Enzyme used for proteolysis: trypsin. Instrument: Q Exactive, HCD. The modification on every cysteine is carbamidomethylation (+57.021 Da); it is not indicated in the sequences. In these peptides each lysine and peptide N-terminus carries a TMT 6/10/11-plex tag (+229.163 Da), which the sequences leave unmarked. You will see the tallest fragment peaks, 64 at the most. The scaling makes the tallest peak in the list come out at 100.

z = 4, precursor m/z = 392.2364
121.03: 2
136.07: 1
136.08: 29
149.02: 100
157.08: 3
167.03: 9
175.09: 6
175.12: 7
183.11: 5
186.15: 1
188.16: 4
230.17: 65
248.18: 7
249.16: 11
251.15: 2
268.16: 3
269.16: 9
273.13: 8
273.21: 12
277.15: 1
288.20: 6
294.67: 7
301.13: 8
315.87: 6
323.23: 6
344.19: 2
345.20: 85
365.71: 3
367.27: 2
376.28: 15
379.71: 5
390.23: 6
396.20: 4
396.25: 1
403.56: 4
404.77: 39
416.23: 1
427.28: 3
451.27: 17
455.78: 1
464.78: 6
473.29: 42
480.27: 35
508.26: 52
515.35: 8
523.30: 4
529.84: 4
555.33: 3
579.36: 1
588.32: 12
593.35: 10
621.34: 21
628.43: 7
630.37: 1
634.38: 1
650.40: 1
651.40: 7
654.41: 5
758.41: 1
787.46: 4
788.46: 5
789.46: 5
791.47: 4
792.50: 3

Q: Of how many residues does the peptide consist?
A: It has 8 residues.

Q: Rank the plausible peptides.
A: DYLHYIRK
Chance of being right: 0.99

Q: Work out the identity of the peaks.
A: 136.08 is imm(Y), 230.17 is intact tag, 249.16 is YL-CO internal, 251.15 is LH internal, 273.13 is HY-CO internal, 277.15 is YL internal, 301.13 is HY internal, 315.87 is y5^3, 323.23 is y3^2, 345.20 is b1, 376.28 is y1, 379.71 is b4^2, 396.25 is y4-NH3^2, 404.77 is y4^2, 464.78 is y5-NH3^2, 473.29 is y5^2, 480.27 is a2, 508.26 is b2, 515.35 is y2-NH3, 529.84 is y6^2, 593.35 is a3, 621.34 is b3, 628.43 is y3-NH3, 758.41 is b4

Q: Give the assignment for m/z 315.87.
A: It is y5^3 at m/z 315.87: the last 5 residues (HYIRK), charge 3+.

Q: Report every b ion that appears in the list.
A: b1, b2, b3 and b4.

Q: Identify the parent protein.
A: Small ribosomal subunit protein uS17 (RPS11, P62280), residues 91 to 98.